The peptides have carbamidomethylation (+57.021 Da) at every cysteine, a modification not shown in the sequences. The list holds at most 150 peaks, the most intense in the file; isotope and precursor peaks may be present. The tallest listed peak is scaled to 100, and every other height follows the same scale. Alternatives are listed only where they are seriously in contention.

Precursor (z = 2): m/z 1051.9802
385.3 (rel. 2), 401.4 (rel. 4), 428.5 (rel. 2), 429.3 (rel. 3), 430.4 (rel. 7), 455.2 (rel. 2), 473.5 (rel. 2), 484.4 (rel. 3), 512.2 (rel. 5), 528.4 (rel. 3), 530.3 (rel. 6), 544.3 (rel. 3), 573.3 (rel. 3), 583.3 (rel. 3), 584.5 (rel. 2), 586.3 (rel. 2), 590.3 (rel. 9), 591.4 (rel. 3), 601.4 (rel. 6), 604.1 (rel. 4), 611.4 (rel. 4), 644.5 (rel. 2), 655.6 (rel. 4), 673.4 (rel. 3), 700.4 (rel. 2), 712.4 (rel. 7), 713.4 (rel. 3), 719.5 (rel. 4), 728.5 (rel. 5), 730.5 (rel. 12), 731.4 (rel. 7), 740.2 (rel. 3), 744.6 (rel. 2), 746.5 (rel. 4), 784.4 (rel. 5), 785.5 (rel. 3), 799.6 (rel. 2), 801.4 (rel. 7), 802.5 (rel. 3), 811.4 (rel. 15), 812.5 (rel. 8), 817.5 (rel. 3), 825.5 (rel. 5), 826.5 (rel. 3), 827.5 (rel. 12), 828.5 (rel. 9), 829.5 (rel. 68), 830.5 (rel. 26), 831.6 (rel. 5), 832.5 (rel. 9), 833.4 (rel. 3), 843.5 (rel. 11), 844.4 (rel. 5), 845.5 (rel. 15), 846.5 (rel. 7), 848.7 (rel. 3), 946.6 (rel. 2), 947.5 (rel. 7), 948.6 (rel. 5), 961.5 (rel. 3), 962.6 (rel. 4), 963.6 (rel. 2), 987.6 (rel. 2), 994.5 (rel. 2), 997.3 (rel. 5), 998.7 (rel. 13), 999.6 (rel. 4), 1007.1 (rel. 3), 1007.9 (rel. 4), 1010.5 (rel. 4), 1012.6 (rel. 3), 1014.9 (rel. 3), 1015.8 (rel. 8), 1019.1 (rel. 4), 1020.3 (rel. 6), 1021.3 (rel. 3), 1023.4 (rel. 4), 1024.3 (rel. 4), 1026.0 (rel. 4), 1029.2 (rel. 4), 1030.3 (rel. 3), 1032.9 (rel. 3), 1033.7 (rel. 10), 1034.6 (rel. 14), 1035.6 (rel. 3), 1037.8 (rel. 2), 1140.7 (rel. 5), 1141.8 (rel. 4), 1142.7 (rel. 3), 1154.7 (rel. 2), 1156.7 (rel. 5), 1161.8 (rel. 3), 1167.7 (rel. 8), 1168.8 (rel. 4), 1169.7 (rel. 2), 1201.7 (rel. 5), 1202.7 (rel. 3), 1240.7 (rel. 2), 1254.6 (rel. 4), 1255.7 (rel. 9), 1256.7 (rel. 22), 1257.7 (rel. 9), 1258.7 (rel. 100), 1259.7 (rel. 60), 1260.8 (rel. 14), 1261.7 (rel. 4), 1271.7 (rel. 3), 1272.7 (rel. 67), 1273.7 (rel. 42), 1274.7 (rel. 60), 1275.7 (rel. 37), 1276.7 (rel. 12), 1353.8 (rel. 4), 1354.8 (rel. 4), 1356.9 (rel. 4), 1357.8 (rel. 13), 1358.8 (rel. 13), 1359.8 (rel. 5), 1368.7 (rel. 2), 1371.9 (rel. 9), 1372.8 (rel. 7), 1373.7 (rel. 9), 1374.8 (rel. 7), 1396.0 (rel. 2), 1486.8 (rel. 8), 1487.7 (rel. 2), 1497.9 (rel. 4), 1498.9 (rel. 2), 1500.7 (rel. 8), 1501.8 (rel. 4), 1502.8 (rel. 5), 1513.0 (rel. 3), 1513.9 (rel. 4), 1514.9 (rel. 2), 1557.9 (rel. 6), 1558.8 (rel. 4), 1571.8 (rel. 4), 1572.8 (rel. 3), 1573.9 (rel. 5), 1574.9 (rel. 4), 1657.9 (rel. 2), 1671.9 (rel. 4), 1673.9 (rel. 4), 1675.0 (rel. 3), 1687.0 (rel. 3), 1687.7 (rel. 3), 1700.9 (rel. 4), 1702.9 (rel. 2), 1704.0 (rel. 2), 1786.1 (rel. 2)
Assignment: GPFVEAEVP(ox)DVDLECPDAK
Confidence in the match: likely, 70%
What each peak is:
m/z 430.4: y4
m/z 590.3: y5
m/z 832.5: y7
m/z 947.5: y8
m/z 1274.7: y11
m/z 1373.7: y12
m/z 1502.8: y13
m/z 1702.9: y15
m/z 401.4: b4
m/z 530.3: b5
m/z 601.4: b6
m/z 730.5: b7
m/z 829.5: b8
m/z 1156.7: b11
m/z 1271.7: b12
m/z 1513.9: b14
m/z 1256.7: y11-18
m/z 583.3: b6-18
m/z 712.4: b7-18
m/z 811.4: b8-18
m/z 591.4: y5 M+1
m/z 713.4: b7-18 M+1
m/z 731.4: b7 M+1
m/z 812.5: b8-18 M+1
m/z 830.5: b8 M+1
m/z 833.4: y7 M+1
m/z 948.6: y8 M+1
m/z 1257.7: y11-18 M+1
m/z 1275.7: y11 M+1
m/z 1374.8: y12 M+1
m/z 1514.9: b14 M+1
m/z 1704.0: y15 M+1

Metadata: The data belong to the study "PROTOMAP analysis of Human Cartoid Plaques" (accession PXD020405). The specimen is from Homo sapiens. Digested with trypsin. Fragmentation was carried out by CID. The fragment scans are low resolution (about ±0.5 m/z).